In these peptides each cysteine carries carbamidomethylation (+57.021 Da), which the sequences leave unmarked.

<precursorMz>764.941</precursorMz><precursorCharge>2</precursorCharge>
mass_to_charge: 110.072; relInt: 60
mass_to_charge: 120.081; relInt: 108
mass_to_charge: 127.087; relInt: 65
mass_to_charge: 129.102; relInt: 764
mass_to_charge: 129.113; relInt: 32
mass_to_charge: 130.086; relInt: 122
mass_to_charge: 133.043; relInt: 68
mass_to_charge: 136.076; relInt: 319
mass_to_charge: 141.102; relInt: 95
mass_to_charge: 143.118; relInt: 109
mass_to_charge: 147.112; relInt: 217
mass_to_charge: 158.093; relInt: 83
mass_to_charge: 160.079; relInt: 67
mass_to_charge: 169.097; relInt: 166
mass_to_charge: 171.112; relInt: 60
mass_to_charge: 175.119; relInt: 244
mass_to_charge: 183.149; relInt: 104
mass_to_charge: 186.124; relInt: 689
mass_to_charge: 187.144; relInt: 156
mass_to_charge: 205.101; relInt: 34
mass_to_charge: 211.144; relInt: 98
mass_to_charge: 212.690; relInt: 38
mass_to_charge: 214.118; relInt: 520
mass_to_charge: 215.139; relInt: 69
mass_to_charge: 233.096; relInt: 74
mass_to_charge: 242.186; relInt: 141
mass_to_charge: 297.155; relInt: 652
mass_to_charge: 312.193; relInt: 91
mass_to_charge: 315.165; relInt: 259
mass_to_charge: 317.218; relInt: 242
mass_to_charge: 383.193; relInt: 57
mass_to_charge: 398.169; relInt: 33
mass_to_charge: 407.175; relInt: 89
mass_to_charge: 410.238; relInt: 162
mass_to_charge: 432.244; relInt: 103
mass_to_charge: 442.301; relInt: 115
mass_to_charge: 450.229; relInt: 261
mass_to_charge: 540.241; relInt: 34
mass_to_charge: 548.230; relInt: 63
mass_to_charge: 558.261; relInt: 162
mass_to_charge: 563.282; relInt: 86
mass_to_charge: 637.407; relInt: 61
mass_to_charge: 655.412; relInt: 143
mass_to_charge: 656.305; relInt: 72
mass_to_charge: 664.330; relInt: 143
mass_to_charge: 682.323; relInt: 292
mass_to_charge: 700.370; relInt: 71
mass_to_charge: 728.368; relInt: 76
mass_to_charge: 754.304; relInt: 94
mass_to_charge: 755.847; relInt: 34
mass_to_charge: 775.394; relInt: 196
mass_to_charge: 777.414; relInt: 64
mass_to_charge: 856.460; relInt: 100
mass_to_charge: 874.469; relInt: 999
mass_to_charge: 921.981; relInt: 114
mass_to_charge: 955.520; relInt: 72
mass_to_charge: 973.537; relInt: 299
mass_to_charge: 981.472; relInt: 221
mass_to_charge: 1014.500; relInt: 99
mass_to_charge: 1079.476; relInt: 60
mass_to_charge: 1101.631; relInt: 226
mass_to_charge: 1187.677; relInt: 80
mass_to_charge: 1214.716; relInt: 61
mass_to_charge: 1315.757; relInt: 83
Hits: {"NVTIKVPLTMDGLK": "almost certain, 99%"}
Modifications: none; Formula: C68H121N17O20S; Bonds covered: 11 of 13; Protein match: Probable transaldolase (tal, N0BBE3); Residues: 79-92; Observed mass: 1527.867 Da; Order taken from the database: N1-V2, G12-L13
Annotated peaks: 129.10 y(1)-H2O; 130.09 y(1)-NH3; 143.12 internal GL-CO; 147.11 y(1); 171.11 internal GL; 183.15 internal PL-CO; 186.12 a(2); 187.14 internal TI-CO; 205.10 internal TM-CO; 211.14 internal PL; 214.12 b(2); 215.14 internal TI; 233.10 internal TM; 242.19 y(2)-H2O; 297.16 b(3)-H2O; 312.19 internal PLT; 315.17 b(3); 317.22 y(3); 410.24 b(4)-H2O; 432.24 y(4); 442.30 internal VTIK; 558.26 internal PLTMD; 563.28 y(5); 637.41 b(6)-H2O; 655.41 b(6); 664.33 y(6); 777.41 y(7); 856.46 y(8)-H2O; 874.47 y(8); 955.52 y(9)-H2O; 973.54 y(9); 1101.63 y(10); 1214.72 y(11); 1315.76 y(12)

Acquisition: Origin (species): Hyphomicrobium sp. MC8b. Sample details: strain: MC8b; material: cells; medium: mineral minimal medium; time: exponential phase; genome: PRJEB40967. enzyme=trypsin. MS instrument: Q Exactive HF.